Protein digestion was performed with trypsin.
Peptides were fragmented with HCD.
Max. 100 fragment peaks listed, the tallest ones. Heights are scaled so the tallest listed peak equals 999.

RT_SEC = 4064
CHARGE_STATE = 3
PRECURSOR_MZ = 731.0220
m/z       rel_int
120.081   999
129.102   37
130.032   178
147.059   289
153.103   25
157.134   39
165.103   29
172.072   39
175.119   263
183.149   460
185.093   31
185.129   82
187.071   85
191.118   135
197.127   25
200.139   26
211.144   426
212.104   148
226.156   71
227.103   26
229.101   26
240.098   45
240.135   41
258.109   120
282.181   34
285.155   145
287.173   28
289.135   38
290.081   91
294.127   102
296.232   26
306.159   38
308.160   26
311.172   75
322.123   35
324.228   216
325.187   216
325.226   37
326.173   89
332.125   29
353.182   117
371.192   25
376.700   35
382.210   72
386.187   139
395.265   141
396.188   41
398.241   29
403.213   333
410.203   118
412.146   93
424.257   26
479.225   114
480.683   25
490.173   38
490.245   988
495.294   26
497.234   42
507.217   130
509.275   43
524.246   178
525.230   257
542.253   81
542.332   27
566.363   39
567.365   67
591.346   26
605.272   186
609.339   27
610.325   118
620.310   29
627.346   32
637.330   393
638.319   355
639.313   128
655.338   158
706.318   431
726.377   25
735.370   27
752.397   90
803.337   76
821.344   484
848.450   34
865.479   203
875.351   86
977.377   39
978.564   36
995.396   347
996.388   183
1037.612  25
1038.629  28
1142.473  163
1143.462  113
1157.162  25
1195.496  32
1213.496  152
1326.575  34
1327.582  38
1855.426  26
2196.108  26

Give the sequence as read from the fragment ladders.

For precursor m/z 731.0220 and charge 3+: neutral mass 2190.044 Da.

y series read C-terminus first; origin at water plus a proton (19.018):
y1 175.119: +156.101 = R
y2 306.159: +131.040 = M
y3 403.213: +97.054 = P
y4 490.245: +87.032 = S
y5 605.272: +115.027 = D
y6 706.318: +101.046 = T
y7 821.344: +115.026 = D
y(n) 995.396: +174.052 = possibly S + S
y(n) 1142.473: +147.077 = F
y(n) 1213.496: +71.023 = A
y(n) 1326.575: +113.079 = L/I
Gap from the last y ion to MH+: 864.48 = residues not identified by this step

From the N-terminus, the b series, with one proton (1.007) as its origin:
b(n) 187.071: +186.064 = a gap, perhaps W, or A + D, or E + G
b(n) 258.109: +71.038 = A
b(n) 371.192: +113.083 = L/I
b(n) 542.253: +171.061 = a gap, perhaps G + N
b(n) 655.338: +113.085 = L/I
b(n) 752.397: +97.059 = P
b(n) 865.479: +113.082 = L/I
b(n) 978.564: +113.085 = L/I

Combined: <gap 186.064>AL<gap 171.061>LPLLAF<gap 174.052>DTDSPMR. These steps give only the mass of each gap. Read L as L or I.

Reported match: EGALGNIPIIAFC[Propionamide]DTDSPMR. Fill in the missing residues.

EG weighs 186.064, for the gap of 186.064.
GN weighs 171.064, for the gap of 171.061.
C[Propionamide] weighs 174.046, for the gap of 174.052.
Total: 2190.045 Da calculated, 2190.044 Da from the precursor.

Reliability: highly likely
Fragment annotation: 175.12: y(1)+, 306.16: y(2)+, 403.21: y(3)+, 490.25: y(4)+, 605.27: y(5)+, 706.32: y(6)+, 821.34: y(7)+, 995.40: y(8)+, 1142.47: y(9)+, 1213.50: y(10)+, 1326.58: y(11)+, 187.07: b(2)+, 258.11: b(3)+, 371.19: b(4)+, 542.25: b(6)+, 655.34: b(7)+, 752.40: b(8)+, 865.48: b(9)+, 978.56: b(10)+, 289.14: y(2)-NH3+, 386.19: y(3)-NH3+, 803.34: y(7)-H2O+, 977.38: y(8)-H2O+, 1195.50: y(10)-H2O+, 240.10: b(3)-H2O+, 353.18: b(4)-H2O+, 410.20: b(5)-H2O+, 524.25: b(6)-H2O+, 525.23: b(6)-NH3+, 637.33: b(7)-H2O+, 638.32: b(7)-NH3+, 735.37: b(8)-NH3+, 848.45: b(9)-NH3+, 627.35: a(7)+, 157.13: int AL-CO, 172.07: int GN, 183.15: int IP-CO, 185.09: int SP, 185.13: int AL, 211.14: int IP, 229.10: int PM, 285.16: int LGN, 290.08: int C[Propionamide]D, 294.13: int FC[Propionamide]-CO, 322.12: int FC[Propionamide], 324.23: int IPI, 325.19: int NIP, 382.21: int GNIP, 395.27: int PIIA, 398.24: int LGNI, 542.33: int PIIAF, 120.08: imm. F, 1327.58: y(11)+ isotope